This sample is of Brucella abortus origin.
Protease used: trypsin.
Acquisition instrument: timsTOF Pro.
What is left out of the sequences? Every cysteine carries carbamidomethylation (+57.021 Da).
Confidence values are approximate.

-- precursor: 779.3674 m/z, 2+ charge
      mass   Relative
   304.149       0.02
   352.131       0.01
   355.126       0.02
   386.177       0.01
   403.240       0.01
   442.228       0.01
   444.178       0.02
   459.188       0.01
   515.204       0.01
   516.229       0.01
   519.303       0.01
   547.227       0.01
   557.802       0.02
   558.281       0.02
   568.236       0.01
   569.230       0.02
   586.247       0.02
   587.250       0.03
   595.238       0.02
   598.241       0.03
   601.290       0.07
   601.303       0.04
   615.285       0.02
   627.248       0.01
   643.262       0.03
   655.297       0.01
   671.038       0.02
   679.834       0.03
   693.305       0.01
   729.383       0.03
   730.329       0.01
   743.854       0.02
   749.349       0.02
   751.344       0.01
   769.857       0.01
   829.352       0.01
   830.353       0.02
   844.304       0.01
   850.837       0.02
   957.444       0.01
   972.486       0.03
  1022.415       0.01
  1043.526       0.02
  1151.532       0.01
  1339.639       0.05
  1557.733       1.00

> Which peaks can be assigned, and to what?
601.290 (y(5)), 729.383 (y(6)), 972.486 (y(8)), 1043.526 (y(9)), 743.854 (y(13)(2+)), 444.178 (b(4)), 515.204 (b(5)), 586.247 (b(6)), 643.262 (b(7)), 829.352 (b(8)), 957.444 (b(9)), 1339.639 (y(12)-H2O), 568.236 (b(6)-H2O), 569.230 (b(6)-NH3), 1557.733 (prec)

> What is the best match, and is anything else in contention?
{"AEQDAAGWKPAEER": 0.99}

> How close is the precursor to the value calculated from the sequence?
The calculated m/z comes out at 779.3682, for an error of -1.1 ppm.

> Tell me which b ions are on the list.
b4, b5, b6, b7, b8 and b9.

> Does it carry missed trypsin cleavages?
No site was missed.

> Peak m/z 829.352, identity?
The peak at m/z 829.352 is b(8): the first 8 residues (AEQDAAGW), charge 1+.